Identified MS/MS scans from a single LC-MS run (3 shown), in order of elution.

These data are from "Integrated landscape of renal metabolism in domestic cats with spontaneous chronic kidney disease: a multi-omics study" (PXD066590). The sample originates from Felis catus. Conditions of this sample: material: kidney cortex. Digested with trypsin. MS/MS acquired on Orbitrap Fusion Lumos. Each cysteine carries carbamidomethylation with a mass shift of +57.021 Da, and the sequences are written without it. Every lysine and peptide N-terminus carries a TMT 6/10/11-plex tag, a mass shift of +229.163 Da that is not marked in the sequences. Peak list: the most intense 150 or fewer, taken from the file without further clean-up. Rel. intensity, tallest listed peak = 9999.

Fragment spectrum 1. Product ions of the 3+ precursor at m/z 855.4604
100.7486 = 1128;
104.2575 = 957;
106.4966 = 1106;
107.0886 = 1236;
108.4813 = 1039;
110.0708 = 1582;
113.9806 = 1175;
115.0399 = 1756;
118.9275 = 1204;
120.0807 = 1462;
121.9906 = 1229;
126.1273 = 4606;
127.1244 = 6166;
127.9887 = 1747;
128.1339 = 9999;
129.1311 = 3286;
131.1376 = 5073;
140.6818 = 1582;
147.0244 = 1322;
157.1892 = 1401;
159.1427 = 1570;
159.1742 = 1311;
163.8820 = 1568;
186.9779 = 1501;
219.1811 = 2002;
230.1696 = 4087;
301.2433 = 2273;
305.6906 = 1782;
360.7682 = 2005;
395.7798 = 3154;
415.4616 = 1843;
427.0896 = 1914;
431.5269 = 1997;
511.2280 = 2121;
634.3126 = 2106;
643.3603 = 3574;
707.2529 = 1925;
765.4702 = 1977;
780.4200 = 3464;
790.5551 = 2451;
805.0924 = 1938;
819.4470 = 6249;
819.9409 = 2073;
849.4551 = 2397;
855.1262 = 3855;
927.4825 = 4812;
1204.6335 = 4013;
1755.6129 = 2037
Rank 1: VGQEHFPNEFTSGDGKK [0.90]
Mods: only the fixed ones
Formula: C106[13C]12H181N26[15N]3O34
Mass error: -1.8 ppm
Observed mass: 2563.359 Da
Assignments: 790.5551 y3 +GKK, 395.7798 y3++, 819.4470 y11++, 643.3603 b4, 780.4200 b5 +H, 927.4825 b6 +F, 634.3126 b9++ +PNE, 301.2433 a1, 849.4551 parent-H2O+++, 511.2280 internal-EHFP, 110.0708 H immonium, 120.0807 F immonium, 230.1696 cleaved tag, 126.1273 reporter, 127.1244 reporter, 128.1339 reporter, 129.1311 reporter, 131.1376 reporter

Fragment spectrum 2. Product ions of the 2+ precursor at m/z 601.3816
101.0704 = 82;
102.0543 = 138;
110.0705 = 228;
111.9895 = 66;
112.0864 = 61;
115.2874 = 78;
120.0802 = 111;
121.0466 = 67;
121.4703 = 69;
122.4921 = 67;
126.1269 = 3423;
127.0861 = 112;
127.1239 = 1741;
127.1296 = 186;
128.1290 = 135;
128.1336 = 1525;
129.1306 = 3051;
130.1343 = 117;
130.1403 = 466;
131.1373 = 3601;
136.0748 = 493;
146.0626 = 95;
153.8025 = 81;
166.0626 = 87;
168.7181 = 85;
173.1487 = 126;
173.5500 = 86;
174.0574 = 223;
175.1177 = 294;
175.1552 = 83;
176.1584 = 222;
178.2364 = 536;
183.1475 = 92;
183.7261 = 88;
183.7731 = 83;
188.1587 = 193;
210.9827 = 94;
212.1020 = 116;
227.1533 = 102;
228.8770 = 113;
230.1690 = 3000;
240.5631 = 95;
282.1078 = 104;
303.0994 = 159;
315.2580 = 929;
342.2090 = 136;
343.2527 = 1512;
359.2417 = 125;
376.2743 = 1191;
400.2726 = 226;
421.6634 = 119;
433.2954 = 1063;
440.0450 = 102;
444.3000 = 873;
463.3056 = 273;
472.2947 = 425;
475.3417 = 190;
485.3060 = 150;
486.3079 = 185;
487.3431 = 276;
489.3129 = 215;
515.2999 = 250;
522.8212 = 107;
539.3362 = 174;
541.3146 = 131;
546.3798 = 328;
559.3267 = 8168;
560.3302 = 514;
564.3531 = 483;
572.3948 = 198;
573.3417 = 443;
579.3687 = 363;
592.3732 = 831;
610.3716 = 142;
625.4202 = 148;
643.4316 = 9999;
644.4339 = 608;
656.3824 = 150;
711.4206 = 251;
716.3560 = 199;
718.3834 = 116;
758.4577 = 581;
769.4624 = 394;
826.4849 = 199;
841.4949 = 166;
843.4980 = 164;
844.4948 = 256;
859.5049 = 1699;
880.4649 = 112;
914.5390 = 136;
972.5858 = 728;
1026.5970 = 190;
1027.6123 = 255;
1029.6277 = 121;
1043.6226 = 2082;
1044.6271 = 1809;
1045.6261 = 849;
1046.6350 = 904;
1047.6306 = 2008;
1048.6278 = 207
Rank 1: LTDPLGK [0.99]
Mods: only the fixed ones
Formula: C49[13C]8H98N10[15N]2O15
Mass error: +0.2 ppm
Observed mass: 1200.749 Da
Assignments: 376.2743 y1 +K, 433.2954 y2 +G, 546.3798 y3 +L, 643.4316 y4 +P, 758.4577 y5 +D, 859.5049 y6 +T, 343.2527 b1 +L, 444.3000 b2 +T, 559.3267 b3 +D, 656.3824 b4 +P, 769.4624 b5 +L, 826.4849 b6 +G, 625.4202 y4-H2O, 841.4949 y6-H2O, 541.3146 b3-H2O, 315.2580 a1, 592.3732 parent-H2O++, 230.1690 cleaved tag, 126.1269 reporter, 127.1239 reporter, 127.1296 reporter, 128.1290 reporter, 128.1336 reporter, 129.1306 reporter, 130.1343 reporter, 130.1403 reporter, 131.1373 reporter, 560.3302 b3 isotope, 644.4339 y4 isotope

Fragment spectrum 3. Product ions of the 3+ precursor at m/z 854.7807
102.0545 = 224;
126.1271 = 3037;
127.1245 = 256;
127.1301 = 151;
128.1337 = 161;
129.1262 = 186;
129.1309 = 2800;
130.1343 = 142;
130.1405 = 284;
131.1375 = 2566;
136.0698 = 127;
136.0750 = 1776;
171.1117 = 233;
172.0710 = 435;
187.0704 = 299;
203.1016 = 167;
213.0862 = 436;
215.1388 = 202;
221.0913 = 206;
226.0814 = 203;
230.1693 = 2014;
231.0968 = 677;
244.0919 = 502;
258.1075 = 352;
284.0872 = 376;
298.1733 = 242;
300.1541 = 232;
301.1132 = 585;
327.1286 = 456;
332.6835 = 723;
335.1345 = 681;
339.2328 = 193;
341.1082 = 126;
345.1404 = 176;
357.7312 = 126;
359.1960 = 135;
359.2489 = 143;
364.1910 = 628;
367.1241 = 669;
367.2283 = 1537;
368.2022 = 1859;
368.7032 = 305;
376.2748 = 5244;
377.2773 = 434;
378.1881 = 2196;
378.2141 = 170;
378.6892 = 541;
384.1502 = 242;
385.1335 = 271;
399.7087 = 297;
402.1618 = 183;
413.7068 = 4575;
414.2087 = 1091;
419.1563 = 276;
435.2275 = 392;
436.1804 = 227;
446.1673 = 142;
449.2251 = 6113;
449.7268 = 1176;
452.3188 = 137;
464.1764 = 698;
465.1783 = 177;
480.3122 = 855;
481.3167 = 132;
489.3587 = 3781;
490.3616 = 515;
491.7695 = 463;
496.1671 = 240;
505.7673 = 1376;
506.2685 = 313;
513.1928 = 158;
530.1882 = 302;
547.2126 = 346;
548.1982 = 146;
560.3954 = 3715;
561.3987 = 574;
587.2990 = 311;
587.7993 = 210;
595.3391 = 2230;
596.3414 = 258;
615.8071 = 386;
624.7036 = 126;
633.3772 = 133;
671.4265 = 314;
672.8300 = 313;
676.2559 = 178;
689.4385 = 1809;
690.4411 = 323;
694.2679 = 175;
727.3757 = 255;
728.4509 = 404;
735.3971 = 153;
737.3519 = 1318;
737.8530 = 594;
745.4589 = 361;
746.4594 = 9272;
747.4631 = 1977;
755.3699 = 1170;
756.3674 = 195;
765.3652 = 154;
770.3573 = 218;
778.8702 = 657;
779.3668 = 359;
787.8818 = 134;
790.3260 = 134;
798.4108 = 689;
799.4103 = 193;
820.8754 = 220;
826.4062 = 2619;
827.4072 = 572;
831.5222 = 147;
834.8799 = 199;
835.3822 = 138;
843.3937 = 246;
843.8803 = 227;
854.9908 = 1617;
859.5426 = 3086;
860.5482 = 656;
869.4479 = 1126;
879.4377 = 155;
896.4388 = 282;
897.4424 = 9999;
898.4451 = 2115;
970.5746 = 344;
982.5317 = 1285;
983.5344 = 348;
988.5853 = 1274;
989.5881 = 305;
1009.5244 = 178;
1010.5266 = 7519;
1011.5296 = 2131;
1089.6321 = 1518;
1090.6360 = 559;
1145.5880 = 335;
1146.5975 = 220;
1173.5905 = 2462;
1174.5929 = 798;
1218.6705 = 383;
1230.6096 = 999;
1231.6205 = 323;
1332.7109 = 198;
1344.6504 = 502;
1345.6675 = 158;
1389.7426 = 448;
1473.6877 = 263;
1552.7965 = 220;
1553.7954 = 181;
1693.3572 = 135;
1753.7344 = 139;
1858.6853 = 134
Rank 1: HIDCAAIYGNETEIGEALK [0.99]
Mods: only the fixed ones
Formula: C106[13C]8H182N26[15N]2O36S
Mass error: +0.1 ppm
Observed mass: 2561.320 Da
Assignments: 376.2748 y1 +K, 489.3587 y2 +L, 560.3954 y3 +A, 689.4385 y4 +E, 746.4594 y5 +G, 859.5426 y6 +I, 988.5853 y7 +E, 1089.6321 y8 +T, 1218.6705 y9 +E, 1332.7109 y10 +N, 1389.7426 y11 +G, 1552.7965 y12 +Y, 367.2283 b1 +H, 480.3122 b2 +I, 595.3391 b3 +D, 298.1733 b3++, 755.3699 b4 +C, 378.1881 b4++, 826.4062 b5 +A, 413.7068 b5++, 897.4424 b6 +A, 449.2251 b6++, 1010.5266 b7 +I, 505.7673 b7++, 1173.5905 b8 +Y, 587.2990 b8++, 1230.6096 b9 +G, 615.8071 b9++, 1344.6504 b10 +N, 672.8300 b10++, 1473.6877 b11 +E, 737.3519 b11++, 787.8818 b12++ +T, 359.2489 y1-NH3, 671.4265 y4-H2O, 728.4509 y5-H2O, 970.5746 y7-H2O, 879.4377 b6-H2O, 778.8702 b12-H2O++, 843.3937 b13-H2O++, 843.8803 b13-NH3++, 339.2328 a1, 452.3188 a2, 727.3757 a4, 798.4108 a5, 869.4479 a6, 982.5317 a7, 1145.5880 a8, 171.1117 internal-IG, 172.0710 internal-GN, 187.0704 internal-GE, 203.1016 internal-ET-CO, 213.0862 internal-ET-H2O, 221.0913 internal-YG, 226.0814 internal-NE-H2O, 231.0968 internal-ET, 244.0919 internal-NE, 258.1075 internal-GEA, 300.1541 internal-EIG, 301.1132 internal-GNE, 327.1286 internal-NET-H2O, 335.1345 internal-YGN, 345.1404 internal-NET, 402.1618 internal-GNET, 464.1764 internal-YGNE, 102.0545 E immonium, 136.0750 Y immonium, 230.1693 cleaved tag, 126.1271 reporter, 127.1245 reporter, 127.1301 reporter, 128.1337 reporter, 129.1262 reporter, 129.1309 reporter, 130.1343 reporter, 130.1405 reporter, 131.1375 reporter, 377.2773 y1 isotope, 378.6892 b4++ isotope, 414.2087 b5++ isotope, 449.7268 b6++ isotope, 465.1783 internal-YGNE isotope, 481.3167 b2 isotope, 490.3616 y2 isotope, 506.2685 b7++ isotope, 561.3987 y3 isotope, 587.7993 b8++ isotope, 596.3414 b3 isotope, 690.4411 y4 isotope, 737.8530 b11++ isotope, 747.4631 y5 isotope, 756.3674 b4 isotope, 779.3668 b12-H2O++ isotope, 799.4103 a5 isotope, 827.4072 b5 isotope, 860.5482 y6 isotope, 898.4451 b6 isotope, 983.5344 a7 isotope, 989.5881 y7 isotope, 1011.5296 b7 isotope, 1090.6360 y8 isotope, 1146.5975 a8 isotope, 1174.5929 b8 isotope, 1231.6205 b9 isotope, 1553.7954 y12 isotope